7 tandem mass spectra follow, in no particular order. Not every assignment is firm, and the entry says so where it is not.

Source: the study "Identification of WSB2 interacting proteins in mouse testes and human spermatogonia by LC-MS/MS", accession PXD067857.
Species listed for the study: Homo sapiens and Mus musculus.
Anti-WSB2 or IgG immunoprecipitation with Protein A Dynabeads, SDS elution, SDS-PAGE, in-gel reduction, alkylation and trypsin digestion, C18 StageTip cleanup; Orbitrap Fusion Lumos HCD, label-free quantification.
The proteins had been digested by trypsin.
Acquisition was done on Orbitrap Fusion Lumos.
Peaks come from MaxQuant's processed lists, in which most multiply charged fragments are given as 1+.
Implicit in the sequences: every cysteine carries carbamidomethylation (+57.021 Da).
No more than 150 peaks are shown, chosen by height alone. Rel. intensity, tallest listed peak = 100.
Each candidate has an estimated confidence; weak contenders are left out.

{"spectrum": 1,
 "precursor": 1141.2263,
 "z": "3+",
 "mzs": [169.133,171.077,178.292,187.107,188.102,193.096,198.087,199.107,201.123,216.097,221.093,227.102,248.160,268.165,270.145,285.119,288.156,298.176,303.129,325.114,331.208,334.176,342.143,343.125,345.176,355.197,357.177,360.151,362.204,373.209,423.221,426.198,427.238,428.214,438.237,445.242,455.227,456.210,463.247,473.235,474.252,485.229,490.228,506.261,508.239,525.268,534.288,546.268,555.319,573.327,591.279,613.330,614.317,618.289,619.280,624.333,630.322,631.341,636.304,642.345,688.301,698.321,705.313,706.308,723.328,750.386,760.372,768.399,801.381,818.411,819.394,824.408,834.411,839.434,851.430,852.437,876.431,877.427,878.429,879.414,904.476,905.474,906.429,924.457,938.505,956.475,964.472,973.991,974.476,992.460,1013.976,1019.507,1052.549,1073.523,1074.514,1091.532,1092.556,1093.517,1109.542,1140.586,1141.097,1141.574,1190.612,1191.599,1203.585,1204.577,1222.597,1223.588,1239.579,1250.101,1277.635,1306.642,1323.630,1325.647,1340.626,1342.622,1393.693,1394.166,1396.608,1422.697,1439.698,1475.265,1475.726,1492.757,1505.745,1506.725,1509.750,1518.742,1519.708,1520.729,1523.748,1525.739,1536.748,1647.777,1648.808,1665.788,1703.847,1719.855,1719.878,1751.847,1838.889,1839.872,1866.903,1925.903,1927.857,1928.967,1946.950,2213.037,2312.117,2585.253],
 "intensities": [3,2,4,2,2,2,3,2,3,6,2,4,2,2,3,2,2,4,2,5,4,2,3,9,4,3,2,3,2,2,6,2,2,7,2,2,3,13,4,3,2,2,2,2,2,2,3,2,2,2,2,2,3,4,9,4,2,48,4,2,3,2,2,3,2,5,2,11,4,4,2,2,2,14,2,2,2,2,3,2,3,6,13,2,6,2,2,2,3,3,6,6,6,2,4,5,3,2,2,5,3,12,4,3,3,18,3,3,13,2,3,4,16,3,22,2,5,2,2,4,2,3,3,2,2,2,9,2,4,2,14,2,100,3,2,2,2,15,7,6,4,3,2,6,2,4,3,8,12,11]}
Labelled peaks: 631.341 -> y(6), 839.434 -> y(8), 1523.748 -> b(15), 906.429 -> y(17)^2, 456.210 -> b(5)-17, 768.399 -> y(7), 343.125 -> b(4)-17, 619.280 -> b(6)-17, 1509.750 -> y(14), 216.097 -> b(2), 938.505 -> y(9), 1052.549 -> y(10), 1393.693 -> y(27)^2, 750.386 -> y(7)-18, 1091.532 -> b(11)-18, 463.247 -> y(4), 1190.612 -> b(12)-18, 618.289 -> b(6)-18, 345.176 -> y(3)-17, 818.411 -> b(8)-18, 298.176 -> int PVT, 636.304 -> b(6), 473.235 -> b(5), 1277.635 -> b(13)-18, 614.317 -> y(6)-17, 1191.599 -> b(12)-17, 270.145 -> int PAT, 992.460 -> b(10)-18, 198.087 -> b(2)-18, 455.227 -> b(5)-18, 342.143 -> b(4)-18, 360.151 -> b(4), 706.308 -> b(7)-17, 534.288 -> y(5), 1109.542 -> b(11), 445.242 -> y(4)-18, 1250.101 -> y(24)^2, 705.313 -> b(7)-18, 1505.745 -> b(15)-18, 334.176 -> int GLY, 1506.725 -> b(15)-17, 303.129 -> b(3), 288.156 -> int SLS, 362.204 -> y(3), 373.209 -> int SSVV, 819.394 -> y(15)^2, 248.160 -> y(2), 188.102 -> a(2), 613.330 -> y(6)-18, 285.119 -> b(3)-18, 723.328 -> b(7)
Best hit: QSSGLYSLSSVVSVT(fo)SSSQPVTCNVAHPATNTK (40%) or QSSGLYSLSSVVS(fo)VTSSSQPVTCNVAHPATNTK (25%) or QSSGLYSLSSVVSVTS(fo)SSQPVTCNVAHPATNTK (5%) or QSSGLYSLSSVVSVTSS(fo)SQPVTCNVAHPATNTK (5%)
The doubt is over which residue is modified.
Precursor neutral mass: 3420.657 Da

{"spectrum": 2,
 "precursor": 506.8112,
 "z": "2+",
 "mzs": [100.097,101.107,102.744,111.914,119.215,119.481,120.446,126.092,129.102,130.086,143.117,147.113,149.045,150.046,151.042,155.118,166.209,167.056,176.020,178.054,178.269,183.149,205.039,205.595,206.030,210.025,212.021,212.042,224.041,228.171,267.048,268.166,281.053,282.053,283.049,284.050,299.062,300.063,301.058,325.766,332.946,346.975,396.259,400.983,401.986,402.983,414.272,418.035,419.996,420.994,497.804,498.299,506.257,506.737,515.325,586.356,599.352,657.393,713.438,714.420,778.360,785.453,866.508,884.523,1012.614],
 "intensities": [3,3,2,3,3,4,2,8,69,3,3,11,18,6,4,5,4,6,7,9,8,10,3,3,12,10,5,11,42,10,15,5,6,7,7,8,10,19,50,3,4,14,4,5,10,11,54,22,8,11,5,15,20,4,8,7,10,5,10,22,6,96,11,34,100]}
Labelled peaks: 1012.614 -> parent, 785.453 -> y(8), 129.102 -> y(1)-18, 414.272 -> y(3), 884.523 -> y(9), 714.420 -> y(7), 498.299 -> b(6), 147.113 -> y(1), 866.508 -> b(9), 228.171 -> b(2), 599.352 -> b(7), 515.325 -> y(4), 126.092 -> imm K(ac)-17, 586.356 -> y(5), 497.804 -> parent-18^2, 657.393 -> y(6), 396.259 -> y(3)-18, 130.086 -> y(1)-17, 101.107 -> a(1), 143.117 -> imm K(ac)
Best hit: KVAGAATPK(ac)K (90%)
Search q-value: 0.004
Precursor neutral mass: 1011.608 Da
Stretches of unproven order: P8-K9

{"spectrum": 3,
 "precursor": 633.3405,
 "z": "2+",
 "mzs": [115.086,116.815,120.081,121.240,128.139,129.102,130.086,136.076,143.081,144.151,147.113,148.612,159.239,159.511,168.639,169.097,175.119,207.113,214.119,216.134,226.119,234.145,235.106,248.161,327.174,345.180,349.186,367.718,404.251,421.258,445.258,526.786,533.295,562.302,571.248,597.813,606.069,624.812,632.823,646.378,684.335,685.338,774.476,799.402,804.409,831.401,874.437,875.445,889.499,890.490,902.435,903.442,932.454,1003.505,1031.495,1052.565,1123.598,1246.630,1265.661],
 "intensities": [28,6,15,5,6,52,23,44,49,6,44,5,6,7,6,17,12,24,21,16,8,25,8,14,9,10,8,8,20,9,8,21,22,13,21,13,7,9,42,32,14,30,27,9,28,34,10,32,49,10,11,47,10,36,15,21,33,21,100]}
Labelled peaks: 129.102 -> y(1)-18, 143.081 -> b(2), 889.499 -> y(7), 147.113 -> y(1), 136.076 -> imm Y, 1123.598 -> y(9), 646.378 -> y(5), 115.086 -> a(2), 774.476 -> y(6), 207.113 -> int AY-28, 130.086 -> y(1)-17, 533.295 -> y(4), 214.119 -> b(3), 1052.565 -> y(8), 526.786 -> y(8)^2, 404.251 -> y(3), 248.161 -> y(2), 562.302 -> y(9)^2, 445.258 -> y(7)^2, 235.106 -> int AY
Best hit: AAAYDKLEK(fo)TK (90%)
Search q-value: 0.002
Precursor neutral mass: 1264.666 Da
Stretches of unproven order: none

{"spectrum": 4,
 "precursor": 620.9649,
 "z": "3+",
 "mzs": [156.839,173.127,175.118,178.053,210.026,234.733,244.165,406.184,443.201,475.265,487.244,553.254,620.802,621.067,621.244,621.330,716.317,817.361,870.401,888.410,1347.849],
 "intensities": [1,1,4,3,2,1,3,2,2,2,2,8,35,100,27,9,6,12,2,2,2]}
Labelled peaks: 817.361 -> y(6), 553.254 -> y(4), 716.317 -> y(5), 175.118 -> y(1), 487.244 -> b(9)^2, 406.184 -> y(3)
Best hit: KTSLPTEDTATYFCAR (90%)
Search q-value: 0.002
Precursor neutral mass: 1859.873 Da
Stretches of unproven order: K1-T9, C14-A15

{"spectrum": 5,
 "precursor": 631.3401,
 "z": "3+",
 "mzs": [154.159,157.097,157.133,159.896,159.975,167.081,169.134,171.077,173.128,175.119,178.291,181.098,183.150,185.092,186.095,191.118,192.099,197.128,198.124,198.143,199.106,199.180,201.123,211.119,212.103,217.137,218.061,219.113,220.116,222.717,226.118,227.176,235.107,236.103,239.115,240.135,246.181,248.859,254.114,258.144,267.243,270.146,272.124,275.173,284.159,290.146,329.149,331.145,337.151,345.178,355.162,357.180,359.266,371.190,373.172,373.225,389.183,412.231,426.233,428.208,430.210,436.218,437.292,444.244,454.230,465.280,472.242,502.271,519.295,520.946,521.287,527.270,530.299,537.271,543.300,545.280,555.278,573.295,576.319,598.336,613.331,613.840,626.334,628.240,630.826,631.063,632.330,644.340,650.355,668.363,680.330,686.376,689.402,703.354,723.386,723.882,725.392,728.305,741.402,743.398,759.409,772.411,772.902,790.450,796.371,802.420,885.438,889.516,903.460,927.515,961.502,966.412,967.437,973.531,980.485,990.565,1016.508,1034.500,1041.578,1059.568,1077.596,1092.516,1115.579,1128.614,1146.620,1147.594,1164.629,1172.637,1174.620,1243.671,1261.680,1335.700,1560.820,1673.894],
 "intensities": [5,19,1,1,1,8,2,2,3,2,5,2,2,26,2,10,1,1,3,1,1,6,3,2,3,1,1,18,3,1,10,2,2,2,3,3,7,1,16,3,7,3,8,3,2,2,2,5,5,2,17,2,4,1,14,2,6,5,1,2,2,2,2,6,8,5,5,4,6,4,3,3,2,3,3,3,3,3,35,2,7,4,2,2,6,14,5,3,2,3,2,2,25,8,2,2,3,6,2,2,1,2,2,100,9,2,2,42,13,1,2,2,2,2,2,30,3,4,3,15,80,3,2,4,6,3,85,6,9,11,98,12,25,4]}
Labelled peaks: 1560.820 -> y(12), 219.113 -> b(2), 1059.568 -> y(8), 903.460 -> y(7), 1335.700 -> y(10), 191.118 -> a(2), 703.354 -> y(5), 1172.637 -> y(9), 412.231 -> y(3), 1673.894 -> y(13), 520.946 -> y(12)^3, 521.287 -> y(8)-18^2, 668.363 -> y(10)^2, 258.144 -> y(2)-17, 275.173 -> y(2), 220.116 -> b(2) M+1, 802.420 -> y(6), 772.411 -> y(12)-17^2, 723.386 -> y(11)-18^2, 723.882 -> y(11)-18^2 M+1
Best hit: FALPQYLK(fo)TVYQHQK (40%)
Precursor neutral mass: 1890.998 Da

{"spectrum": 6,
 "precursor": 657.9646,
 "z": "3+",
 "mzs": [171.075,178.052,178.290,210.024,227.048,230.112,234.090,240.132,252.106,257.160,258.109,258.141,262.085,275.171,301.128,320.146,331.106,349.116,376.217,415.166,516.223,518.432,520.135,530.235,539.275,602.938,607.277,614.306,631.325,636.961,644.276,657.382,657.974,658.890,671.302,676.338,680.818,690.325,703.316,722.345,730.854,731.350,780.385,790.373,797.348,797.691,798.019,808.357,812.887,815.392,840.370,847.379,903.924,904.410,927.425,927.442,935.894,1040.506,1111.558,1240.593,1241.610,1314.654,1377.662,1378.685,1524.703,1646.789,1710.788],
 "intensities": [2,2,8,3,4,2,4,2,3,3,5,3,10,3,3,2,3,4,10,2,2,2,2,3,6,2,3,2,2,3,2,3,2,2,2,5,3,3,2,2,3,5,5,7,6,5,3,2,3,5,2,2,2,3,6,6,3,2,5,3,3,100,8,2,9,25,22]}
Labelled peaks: 1646.789 -> y(14)-64, 1710.788 -> y(14), 262.085 -> b(2), 376.217 -> y(3), 1524.703 -> y(12), 1377.662 -> y(11), 790.373 -> y(6), 539.275 -> y(4), 927.442 -> y(7), 676.338 -> y(5), 1111.558 -> y(9), 234.090 -> a(2), 349.116 -> b(3), 331.106 -> b(3)-18, 275.171 -> y(2), 1240.593 -> y(10), 258.141 -> y(2)-17, 257.160 -> y(2)-18, 530.235 -> int HYTQ, 680.818 -> y(11)-17^2, 1040.506 -> y(8), 847.379 -> y(14)-17^2
Best hit: TCSVM(ox)HEALHNHYTQK (98%)
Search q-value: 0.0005
Precursor neutral mass: 1970.872 Da
Stretches of unproven order: T1-C2, Q15-K16

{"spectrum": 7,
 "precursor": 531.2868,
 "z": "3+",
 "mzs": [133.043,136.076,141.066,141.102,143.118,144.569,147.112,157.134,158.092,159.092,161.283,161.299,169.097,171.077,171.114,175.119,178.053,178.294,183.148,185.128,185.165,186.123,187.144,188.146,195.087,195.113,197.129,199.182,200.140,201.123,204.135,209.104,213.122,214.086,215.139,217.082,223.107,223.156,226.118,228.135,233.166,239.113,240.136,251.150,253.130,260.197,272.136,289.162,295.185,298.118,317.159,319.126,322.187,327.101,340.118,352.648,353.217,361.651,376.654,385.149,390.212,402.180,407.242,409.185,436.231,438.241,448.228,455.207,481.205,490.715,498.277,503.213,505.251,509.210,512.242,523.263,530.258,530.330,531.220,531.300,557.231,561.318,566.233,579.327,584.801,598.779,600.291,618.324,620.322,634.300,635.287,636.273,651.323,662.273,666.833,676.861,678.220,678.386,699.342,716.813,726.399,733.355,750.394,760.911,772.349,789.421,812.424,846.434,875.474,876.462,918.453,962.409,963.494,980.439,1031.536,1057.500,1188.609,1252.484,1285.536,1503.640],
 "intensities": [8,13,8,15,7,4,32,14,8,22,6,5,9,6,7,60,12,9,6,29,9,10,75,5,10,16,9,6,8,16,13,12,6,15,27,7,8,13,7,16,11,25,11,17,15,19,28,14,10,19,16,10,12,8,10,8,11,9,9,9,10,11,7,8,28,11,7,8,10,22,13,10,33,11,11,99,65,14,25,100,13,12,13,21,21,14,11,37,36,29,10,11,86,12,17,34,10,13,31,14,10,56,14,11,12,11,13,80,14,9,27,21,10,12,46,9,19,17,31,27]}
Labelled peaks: 1031.536 -> y(8), 620.322 -> y(10)^2, 676.861 -> y(11)^2, 147.112 -> y(1), 918.453 -> y(7), 584.801 -> y(9)^2, 260.197 -> y(2), 666.833 -> b(12)^2, 561.318 -> b(6), 789.421 -> y(6), 240.136 -> b(3), 353.217 -> b(4), 726.399 -> y(12)^2, 141.066 -> b(2)
Best hit: T(-h2o)GVLAHLEEERDLK (90%)
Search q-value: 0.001
Precursor neutral mass: 1590.839 Da
Stretches of unproven order: T1-G2, E9-D12